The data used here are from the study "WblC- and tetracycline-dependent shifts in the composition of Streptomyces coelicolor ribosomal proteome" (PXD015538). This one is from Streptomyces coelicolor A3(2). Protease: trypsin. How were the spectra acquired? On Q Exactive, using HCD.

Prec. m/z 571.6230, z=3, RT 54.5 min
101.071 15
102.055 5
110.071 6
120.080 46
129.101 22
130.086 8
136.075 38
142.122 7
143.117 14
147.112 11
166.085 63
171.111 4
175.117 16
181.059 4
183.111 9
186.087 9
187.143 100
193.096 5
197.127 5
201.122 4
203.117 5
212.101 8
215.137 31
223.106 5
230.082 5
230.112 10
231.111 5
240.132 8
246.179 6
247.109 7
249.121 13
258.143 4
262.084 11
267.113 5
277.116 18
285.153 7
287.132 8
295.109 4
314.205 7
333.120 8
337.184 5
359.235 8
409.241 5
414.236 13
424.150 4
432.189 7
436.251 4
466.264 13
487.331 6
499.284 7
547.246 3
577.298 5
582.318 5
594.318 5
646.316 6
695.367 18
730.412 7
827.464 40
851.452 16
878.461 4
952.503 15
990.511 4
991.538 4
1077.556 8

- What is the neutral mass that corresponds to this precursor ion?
  1711.847 Da, the result of (m/z minus 1.00728) times 3.

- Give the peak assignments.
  {"102.055": "imm. E", "120.080": "imm. F", "136.075": "imm. Y", "175.117": "y1+", "183.111": "b2-CH4SO+", "247.109": "b2+", "359.235": "y3+", "414.236": "y7++", "424.150": "internal M[Oxidation]FE", "487.331": "y4+", "582.318": "internal PNEKI", "730.412": "y6+", "827.464": "y7+", "1077.556": "y9+"}

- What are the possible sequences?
  VM[Oxidation]FELSYPNEKIAR
Estimated probability: 99%
Likely co-fragmented peptide: TLVANM[Oxidation]ITGVTQGYVK [z=3] - y1+ 147.112, b2+ 215.137, y2+ 246.179, b3+ 314.205, y3+ 409.241, y4+ 466.264, b5+ 499.284, y5+ 594.318, b6+ 646.316, y6+ 695.367, y8+ 851.452, y9+ 952.503